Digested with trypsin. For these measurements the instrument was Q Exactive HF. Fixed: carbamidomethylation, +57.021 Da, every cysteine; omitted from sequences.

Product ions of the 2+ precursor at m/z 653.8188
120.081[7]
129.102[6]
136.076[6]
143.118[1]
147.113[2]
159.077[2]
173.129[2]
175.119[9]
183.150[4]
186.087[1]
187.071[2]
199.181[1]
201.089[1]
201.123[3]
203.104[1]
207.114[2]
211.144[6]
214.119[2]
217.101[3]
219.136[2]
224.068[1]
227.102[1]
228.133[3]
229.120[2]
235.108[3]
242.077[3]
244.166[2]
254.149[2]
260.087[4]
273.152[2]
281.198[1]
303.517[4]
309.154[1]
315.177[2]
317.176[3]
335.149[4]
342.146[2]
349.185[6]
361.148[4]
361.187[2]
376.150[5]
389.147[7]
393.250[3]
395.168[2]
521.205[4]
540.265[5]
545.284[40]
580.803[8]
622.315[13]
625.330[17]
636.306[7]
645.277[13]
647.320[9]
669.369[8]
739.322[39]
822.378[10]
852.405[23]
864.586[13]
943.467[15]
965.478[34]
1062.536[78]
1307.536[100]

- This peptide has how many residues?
  Its length is 11 residues.

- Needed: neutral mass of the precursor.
  Neutral mass: 1305.623 Da; formula: (m/z − 1.00728) × 2.

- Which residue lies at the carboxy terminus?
  Arginine (R)

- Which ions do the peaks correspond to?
  * 175.119 = y1
* 335.149 = y2
* 521.205 = y4
* 739.322 = y6
* 852.405 = y7
* 965.478 = y8
* 1062.536 = y9
* 342.146 = b3
* 217.101 = a2
* 120.081 = immonium F

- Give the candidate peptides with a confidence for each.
  M[+15.9949]PPLIFAGECR
Confidence in the match: almost certain

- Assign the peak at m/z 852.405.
  Ion: y7. m/z: 852.405. Corresponds to the last 7 residues (IFAGECR), charge 1+.